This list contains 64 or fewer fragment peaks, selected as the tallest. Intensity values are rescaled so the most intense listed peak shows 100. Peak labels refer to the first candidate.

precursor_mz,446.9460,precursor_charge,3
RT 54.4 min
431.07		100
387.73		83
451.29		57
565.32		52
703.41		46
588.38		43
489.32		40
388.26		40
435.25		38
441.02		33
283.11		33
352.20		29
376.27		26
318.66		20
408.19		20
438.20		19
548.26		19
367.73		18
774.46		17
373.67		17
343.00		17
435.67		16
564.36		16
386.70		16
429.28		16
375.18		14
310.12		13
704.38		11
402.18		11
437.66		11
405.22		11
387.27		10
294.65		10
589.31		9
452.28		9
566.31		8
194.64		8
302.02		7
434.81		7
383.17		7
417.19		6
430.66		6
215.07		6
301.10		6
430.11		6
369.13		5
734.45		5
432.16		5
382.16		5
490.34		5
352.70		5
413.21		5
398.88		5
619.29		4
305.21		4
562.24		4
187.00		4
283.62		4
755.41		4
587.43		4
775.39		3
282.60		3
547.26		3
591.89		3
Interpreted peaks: 283.11 -> y(2) 2+, 318.66 -> y(3) 2+, 352.20 -> b(4) 2+, 376.27 -> b(1) or y(4) 2+, 387.73 -> b(5) 2+, 441.02 -> parent-H2O 3+, 451.29 -> y(1), 452.28 -> y(1) isotope, 489.32 -> b(2), 490.34 -> b(2) isotope, 565.32 -> y(2), 566.31 -> y(2) isotope, 588.38 -> b(3), 589.31 -> b(3) isotope, 703.41 -> b(4), 704.38 -> b(4) isotope, 774.46 -> b(5), 775.39 -> b(5) isotope
Peptide matches:
- (+304.21)-AIVDANK(+304.21) - high
Formula: C47[13C]14H105N11[15N]4O17; Mass error: -0.2 ppm; Matched intensity: 48%; Bonds covered: 5 of 6; Source protein: Sugar ABC transporter, sugar-binding protein (KY5_1999c, A0A291Q6B2); Protein's organism: Streptomyces formicae; Precursor neutral mass: 1337.816 Da; Stretches of unproven order: A1-I2

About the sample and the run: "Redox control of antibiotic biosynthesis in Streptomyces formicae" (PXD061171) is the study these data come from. The sample was sourced from Streptomyces formicae. Sample conditions: material: whole-cell biomass; medium: SFM agar; time: 5 days growth. Digested with trypsin. Fragmentation was carried out by CID, with Orbitrap Eclipse as the instrument. MS2 resolution: low (0.5 m/z tolerance).